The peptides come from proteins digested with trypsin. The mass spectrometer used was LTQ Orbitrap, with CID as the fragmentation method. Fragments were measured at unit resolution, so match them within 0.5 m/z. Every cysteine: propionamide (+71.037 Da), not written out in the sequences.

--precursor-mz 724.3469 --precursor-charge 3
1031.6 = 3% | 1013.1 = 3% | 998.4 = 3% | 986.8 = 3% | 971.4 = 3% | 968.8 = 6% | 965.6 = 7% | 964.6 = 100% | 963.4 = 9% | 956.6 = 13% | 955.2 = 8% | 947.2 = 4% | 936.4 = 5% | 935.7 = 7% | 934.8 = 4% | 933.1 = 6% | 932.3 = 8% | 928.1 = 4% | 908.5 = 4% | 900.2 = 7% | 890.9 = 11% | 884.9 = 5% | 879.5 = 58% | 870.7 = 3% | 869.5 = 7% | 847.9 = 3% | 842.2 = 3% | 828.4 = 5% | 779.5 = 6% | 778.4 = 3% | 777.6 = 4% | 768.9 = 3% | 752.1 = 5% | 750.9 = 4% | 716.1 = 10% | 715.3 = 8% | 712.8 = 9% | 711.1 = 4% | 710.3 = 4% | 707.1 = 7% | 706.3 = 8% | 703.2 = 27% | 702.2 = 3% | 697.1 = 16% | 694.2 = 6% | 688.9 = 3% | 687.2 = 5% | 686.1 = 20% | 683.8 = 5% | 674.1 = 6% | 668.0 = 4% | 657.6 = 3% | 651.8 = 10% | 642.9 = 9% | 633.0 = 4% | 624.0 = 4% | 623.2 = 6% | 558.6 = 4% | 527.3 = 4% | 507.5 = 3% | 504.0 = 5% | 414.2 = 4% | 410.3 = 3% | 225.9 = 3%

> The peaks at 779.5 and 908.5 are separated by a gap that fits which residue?
The gap equals 129.0 and corresponds to glutamate (E), which has a residue mass of 129.0.

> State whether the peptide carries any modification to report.
Yes, the peptide bears oxidation on M15.

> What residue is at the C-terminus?
That is lysine (K).

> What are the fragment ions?
706.3  y6
869.5  y7
697.1  y12^2+
879.5  y15^2+
964.6  y17^2+
686.1  y18^3+
414.2  b4
779.5  b7
908.5  b8
651.8  b12^2+
768.9  b14^2+
956.6  b17^2+
1013.1  b18^2+
642.9  b12-H2O^2+
890.9  b16-H2O^2+
870.7  y7 13C

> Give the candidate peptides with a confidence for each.
DKGITTYEAADHYAM[+15.9949]DIIK
Conf.: near certain
Close rivals: none in contention

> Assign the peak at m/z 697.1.
m/z 697.1 is identified as y12^2+, representing the last 12 residues (EAADHYAMDIIK), charge 2+.